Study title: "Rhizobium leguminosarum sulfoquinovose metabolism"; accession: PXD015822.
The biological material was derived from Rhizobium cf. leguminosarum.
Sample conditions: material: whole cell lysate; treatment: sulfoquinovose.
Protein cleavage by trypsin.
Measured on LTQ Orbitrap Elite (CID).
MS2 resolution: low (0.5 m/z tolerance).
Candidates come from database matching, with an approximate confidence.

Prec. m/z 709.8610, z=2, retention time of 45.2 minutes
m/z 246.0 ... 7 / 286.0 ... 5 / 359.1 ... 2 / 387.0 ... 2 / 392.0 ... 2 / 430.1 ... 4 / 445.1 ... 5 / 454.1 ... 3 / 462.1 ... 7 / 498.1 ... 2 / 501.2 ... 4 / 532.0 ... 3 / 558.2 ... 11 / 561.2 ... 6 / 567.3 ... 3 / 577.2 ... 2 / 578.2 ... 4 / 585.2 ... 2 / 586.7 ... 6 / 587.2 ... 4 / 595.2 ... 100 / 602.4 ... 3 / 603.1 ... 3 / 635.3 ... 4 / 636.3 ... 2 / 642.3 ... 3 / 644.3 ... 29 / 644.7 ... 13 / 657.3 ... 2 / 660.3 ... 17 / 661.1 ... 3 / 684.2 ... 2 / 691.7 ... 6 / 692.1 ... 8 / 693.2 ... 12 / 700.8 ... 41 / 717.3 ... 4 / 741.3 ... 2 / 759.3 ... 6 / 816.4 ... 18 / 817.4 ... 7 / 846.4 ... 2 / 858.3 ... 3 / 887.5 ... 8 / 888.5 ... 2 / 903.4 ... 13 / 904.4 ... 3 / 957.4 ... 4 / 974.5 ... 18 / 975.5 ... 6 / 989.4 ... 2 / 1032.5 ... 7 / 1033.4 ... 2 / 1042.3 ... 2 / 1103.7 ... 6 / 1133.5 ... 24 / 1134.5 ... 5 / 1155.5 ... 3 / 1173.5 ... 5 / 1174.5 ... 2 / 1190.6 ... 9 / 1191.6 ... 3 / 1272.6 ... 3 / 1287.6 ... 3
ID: MPSESAGVVVSEVK (very strong)
Calculated mass: 1417.7123 Da | Precursor mass error: -3.4 ppm | Bonds covered: 10 of 13 | Protein: DegQ family serine endoprotease (HLI17_31360, A0A7Y2W8Q9) | Protein positions: 397-410 | Order not fixed by the main ion series: G7-V9, S11-E12
Matched peaks:
246.0  y2
462.1  y4
561.2  y5
816.4  y8
887.5  y9
974.5  y10
1103.7  y11
1190.6  y12
1287.6  y13
644.3  y13^2+
532.0  b5
603.1  b6
858.3  b9
1272.6  b13
585.2  b6-H2O
1155.5  b12-H2O
660.3  y6 or b7
700.8  precursor-H2O^2+
817.4  y8 isotope
888.5  y9 isotope
975.5  y10 isotope
1191.6  y12 isotope